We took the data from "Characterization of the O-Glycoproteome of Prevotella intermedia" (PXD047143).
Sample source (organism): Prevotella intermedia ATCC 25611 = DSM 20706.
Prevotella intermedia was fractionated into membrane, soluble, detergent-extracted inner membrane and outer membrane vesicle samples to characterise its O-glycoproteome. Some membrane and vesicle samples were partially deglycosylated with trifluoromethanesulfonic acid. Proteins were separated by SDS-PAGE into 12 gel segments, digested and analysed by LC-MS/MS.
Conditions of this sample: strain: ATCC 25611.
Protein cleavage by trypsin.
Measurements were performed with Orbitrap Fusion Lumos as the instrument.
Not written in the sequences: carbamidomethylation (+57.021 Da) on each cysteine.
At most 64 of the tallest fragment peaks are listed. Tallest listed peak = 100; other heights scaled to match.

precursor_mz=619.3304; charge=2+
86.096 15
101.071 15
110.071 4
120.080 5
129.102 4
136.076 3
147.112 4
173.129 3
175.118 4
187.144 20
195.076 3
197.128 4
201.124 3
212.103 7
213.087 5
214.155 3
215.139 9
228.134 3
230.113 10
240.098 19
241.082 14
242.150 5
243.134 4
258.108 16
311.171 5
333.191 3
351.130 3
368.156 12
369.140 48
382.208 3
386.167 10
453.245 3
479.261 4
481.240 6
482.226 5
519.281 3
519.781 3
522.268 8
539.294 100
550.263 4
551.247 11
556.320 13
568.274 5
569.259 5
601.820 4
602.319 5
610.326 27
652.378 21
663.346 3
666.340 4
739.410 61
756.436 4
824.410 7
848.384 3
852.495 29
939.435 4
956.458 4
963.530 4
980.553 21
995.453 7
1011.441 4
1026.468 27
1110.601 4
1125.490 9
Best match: (-17.03)-QEQLSIPVNAR
Assignment confidence: 0.65
Other contenders: (-17.03)-QEQISIPVNAR [0.30]
The sequence fits with Ile and with Leu.
Measured neutral mass: 1236.646 Da
Marked peaks, taking the likeliest candidate:
ion	m/z
imm L/I	86.10
imm Q	101.07
LS-CO internal	173.13
y1	175.12
PV internal	197.13
LS internal	201.12
a2	213.09
QL-CO internal	214.16
EQ-CO internal	230.11
EQ-H2O internal	240.10
b2	241.08
QL internal	242.15
EQ internal	258.11
PVN internal	311.17
b3-H2O	351.13
b3	369.14
PVNA internal	382.21
b4	482.23
y5-NH3	539.29
b5-H2O	551.25
y5	556.32
b5	569.26
p-H2O^2	610.33
y6-NH3	652.38
y7-NH3	739.41
y7	756.44
y8-NH3	852.50
y9-NH3	980.55